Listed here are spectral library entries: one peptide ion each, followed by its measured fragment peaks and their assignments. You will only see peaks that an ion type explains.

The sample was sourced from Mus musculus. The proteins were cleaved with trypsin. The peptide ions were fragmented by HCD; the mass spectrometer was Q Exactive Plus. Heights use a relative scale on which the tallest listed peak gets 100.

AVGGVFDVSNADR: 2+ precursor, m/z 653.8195
120.081	76 imm(F)
143.118	83 a2
158.092	8 y1-NH3
171.113	31 b2
175.119	68 y1
214.118	28 internal VGG
228.134	11 b3
257.161	9 a4
285.157	39 b4
356.229	17 a5
384.223	8 b5
475.227	9 y4
562.256	40 y5
661.324	56 y6
776.351	53 y7
923.420	100 y8
1022.489	9 y9
1079.509	12 y10
1136.529	68 y11
Conf.: very high, 99%

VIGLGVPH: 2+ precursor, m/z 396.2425
70.066	7 imm(P)
72.081	30 imm(V)
86.097	100 imm(L/I)
110.071	5 imm(H)
143.117	2 internal IG-CO
156.076	10 y1
171.112	2 internal IG
185.164	45 a2
213.159	8 b2
228.133	4 internal GLG
235.119	22 y2-H2O
253.129	61 y2
270.180	4 b3
327.201	1 internal GLGV
409.218	3 y4
522.304	1 y5
579.323	6 y6
Conf.: high, 95%

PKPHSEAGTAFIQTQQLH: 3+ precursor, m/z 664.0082
156.077	30 y1
212.103	9 internal AGT-H2O
226.155	14 b2
230.113	100 internal AGT
269.160	14 y2
358.172	16 internal QTQ
379.207	7 y3-H2O
380.192	8 y3-NH3
397.219	9 y3
444.218	12 b9-H2O²⁺
453.230	10 b9²⁺
471.258	8 internal IQTQ
479.740	16 b10-H2O²⁺
488.745	32 b10²⁺
508.251	11 y4-NH3
525.281	7 y4
553.272	10 b11-H2O²⁺
562.279	24 b11²⁺
618.820	7 b12²⁺
626.326	38 y5
736.374	16 y6-H2O
737.359	45 y6-NH3
754.383	23 y6
867.470	22 y7
905.447	7 b9
958.474	9 b10-H2O
976.487	34 b10
1014.532	10 y8
1123.552	32 b11
1236.633	8 b12
Conf.: very high, 99%

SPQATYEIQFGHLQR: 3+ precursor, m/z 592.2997
136.076	100 imm(Y)
155.081	13 internal AT-H2O
157.097	40 a2
173.092	10 internal AT
175.119	53 y1
185.092	29 b2
198.124	10 internal PQ-CO
226.118	38 internal PQ
237.123	19 internal TY-CO
242.149	14 internal IQ
251.150	11 internal HL
265.117	19 internal TY
277.163	11 y4²⁺
293.112	18 internal YE
295.141	12 b3-H2O
297.155	9 internal PQA
303.176	21 y2
313.150	9 b3
379.207	13 y6²⁺
384.187	13 b4
394.160	18 internal TYE
416.261	16 y3
434.726	18 y7-NH3²⁺
465.199	11 internal ATYE
499.782	10 y8²⁺
553.318	18 y4
555.297	9 y9-H2O²⁺
564.307	12 y9²⁺
610.340	60 y5
637.315	10 y10-NH3²⁺
690.310	12 internal PQATYE
696.357	10 y11²⁺
731.871	10 y12²⁺
757.409	87 y6
777.337	13 b7
786.898	10 y13-H2O²⁺
868.447	16 y7-NH3
885.468	68 y7
998.553	30 y8
1127.600	24 y9
Conf.: very high, 99%

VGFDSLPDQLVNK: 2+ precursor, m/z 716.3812
101.071	10 imm(Q)
120.081	72 imm(F)
129.102	23 a2
130.086	7 y1-NH3
147.112	11 y1
157.097	10 b2
244.128	5 y2-NH3
261.155	19 y2
320.124	9 internal GFD
332.123	7 internal FDS-H2O
341.144	22 internal PDQ
343.197	6 y3-NH3
350.134	7 internal FDS
360.225	11 y3
407.157	7 internal GFDS
407.224	5 y7²⁺
419.192	10 b4
454.229	39 internal LPDQ
473.304	9 y4
553.297	17 internal PDQLV
584.341	6 y5-NH3
601.373	9 y5
796.420	7 y7-NH3
813.444	100 y7
926.533	12 y8
1013.560	14 y9
1128.602	11 y10
1332.662	5 y12
Conf.: very high, 99%